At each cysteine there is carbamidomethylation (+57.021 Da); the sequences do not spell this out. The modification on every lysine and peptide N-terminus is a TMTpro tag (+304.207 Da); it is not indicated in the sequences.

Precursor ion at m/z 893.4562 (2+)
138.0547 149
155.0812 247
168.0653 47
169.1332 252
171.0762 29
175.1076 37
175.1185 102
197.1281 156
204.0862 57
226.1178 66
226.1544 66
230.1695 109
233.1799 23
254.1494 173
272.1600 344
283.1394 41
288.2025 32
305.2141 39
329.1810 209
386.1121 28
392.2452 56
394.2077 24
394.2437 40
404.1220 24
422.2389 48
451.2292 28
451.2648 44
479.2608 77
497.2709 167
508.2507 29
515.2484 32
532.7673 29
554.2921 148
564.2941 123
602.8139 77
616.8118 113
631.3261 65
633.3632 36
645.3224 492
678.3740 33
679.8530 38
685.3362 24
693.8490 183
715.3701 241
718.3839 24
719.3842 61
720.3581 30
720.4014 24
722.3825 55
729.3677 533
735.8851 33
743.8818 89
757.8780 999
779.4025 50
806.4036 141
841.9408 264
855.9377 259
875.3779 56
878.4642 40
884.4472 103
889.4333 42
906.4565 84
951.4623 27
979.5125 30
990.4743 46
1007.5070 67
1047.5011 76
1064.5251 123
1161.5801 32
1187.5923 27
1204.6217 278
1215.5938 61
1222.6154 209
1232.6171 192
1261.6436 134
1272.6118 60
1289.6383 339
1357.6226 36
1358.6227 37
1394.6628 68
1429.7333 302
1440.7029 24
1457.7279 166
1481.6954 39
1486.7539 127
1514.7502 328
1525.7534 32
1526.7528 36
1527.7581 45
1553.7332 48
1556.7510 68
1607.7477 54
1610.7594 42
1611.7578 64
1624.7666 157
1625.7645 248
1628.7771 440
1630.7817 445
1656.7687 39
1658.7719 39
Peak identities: y2 = 175.1076, y3 = 272.1600, y4 = 329.1810, y6 = 497.2709, y7 = 554.2921, y9 = 722.3825, y10 = 779.4025, y14 = 1222.6154, y16 = 1394.6628, b1 = 392.2452, b3 = 564.2941, b4 = 720.4014, b6 = 906.4565, b7 = 1007.5070, b8 = 1064.5251, b8^2+ = 532.7673, b9 = 1161.5801, b10 = 1232.6171, b10^2+ = 616.8118, b11 = 1289.6383, b11^2+ = 645.3224, b12^2+ = 693.8490, b13 = 1457.7279, b13^2+ = 729.3677, b14 = 1514.7502, b14^2+ = 757.8780, b15^2+ = 806.4036, b16^2+ = 855.9377, y3-H2O = 254.1494, b6-NH3 = 889.4333, b7-NH3 = 990.4743, b8-NH3 = 1047.5011, b10-NH3 = 1215.5938, b11-NH3 = 1272.6118, b12-NH3^2+ = 685.3362, b13-NH3 = 1440.7029, b13-H2O^2+ = 720.3581, a6 = 878.4642, a7 = 979.5125, a10 = 1204.6217, a11 = 1261.6436, a13 = 1429.7333, a14 = 1486.7539, prec-H2O^2+ = 884.4472, internal GP = 155.0812, internal PV-CO = 169.1332, internal PV = 197.1281, internal GPA = 226.1178, internal GPAG = 283.1394, internal PAGPA = 394.2077, internal PAGPV = 422.2389, internal PAGPAG = 451.2292, cleaved tag = 305.2141
Likeliest peptide: SGDRGETGPAGPAGPVG
ID confidence: 0.99
Modified residues: only the fixed ones
Molecular formula: C68[13C]7H121N21[15N]2O27
Calculated monoisotopic mass: 1784.8978 Da
Matched intensity: 68%
Backbone bonds with an ion: 14 of 16
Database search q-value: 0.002
Organism: Homo sapiens
Precursor neutral mass: 1784.898 Da
Peptide ends: one end was not made by the enzyme
Order not fixed by the main ion series: G2-D3, G5-E6

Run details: The biological source of the sample is Homo sapiens. Digestion of the proteins employed trypsin. Instrument = Orbitrap Exploris 480; fragmentation = HCD.